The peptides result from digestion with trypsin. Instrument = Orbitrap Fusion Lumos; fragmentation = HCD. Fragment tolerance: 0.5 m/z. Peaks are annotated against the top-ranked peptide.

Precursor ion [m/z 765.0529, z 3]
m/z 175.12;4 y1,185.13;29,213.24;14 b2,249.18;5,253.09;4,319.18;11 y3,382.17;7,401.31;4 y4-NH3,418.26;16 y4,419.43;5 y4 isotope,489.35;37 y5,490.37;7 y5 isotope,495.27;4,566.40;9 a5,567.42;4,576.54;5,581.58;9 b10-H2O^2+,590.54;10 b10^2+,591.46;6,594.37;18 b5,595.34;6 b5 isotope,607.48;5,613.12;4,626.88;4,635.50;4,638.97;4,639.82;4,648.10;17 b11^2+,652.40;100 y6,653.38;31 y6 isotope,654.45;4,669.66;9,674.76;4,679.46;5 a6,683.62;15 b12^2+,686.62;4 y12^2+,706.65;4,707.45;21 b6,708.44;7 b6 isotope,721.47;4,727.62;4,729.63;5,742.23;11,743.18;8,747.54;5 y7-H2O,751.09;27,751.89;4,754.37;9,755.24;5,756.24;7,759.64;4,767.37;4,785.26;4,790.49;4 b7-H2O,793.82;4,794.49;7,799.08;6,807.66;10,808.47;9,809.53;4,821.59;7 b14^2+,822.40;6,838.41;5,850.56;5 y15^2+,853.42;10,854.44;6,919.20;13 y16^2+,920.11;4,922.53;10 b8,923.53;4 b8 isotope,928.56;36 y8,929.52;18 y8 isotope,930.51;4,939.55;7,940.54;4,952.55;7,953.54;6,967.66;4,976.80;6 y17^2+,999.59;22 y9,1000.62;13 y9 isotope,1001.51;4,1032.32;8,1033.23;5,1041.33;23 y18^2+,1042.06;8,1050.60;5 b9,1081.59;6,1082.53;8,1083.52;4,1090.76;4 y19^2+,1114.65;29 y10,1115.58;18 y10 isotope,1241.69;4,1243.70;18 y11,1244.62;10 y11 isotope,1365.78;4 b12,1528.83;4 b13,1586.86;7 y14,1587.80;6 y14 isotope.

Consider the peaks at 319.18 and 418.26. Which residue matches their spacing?
A difference of 99.08 is observed; it matches valine (V), residue mass 99.07.

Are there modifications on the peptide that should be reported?
Negative.

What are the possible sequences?
LVEDHITNKEDAYIYAVGSR 99%

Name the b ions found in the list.
b2, b5, b6, b8, b9, b10, b11, b12, b13 and b14.

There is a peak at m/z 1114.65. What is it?
You are looking at y10 at m/z 1114.65, which corresponds to the last 10 residues (DAYIYAVGSR), charge 1+.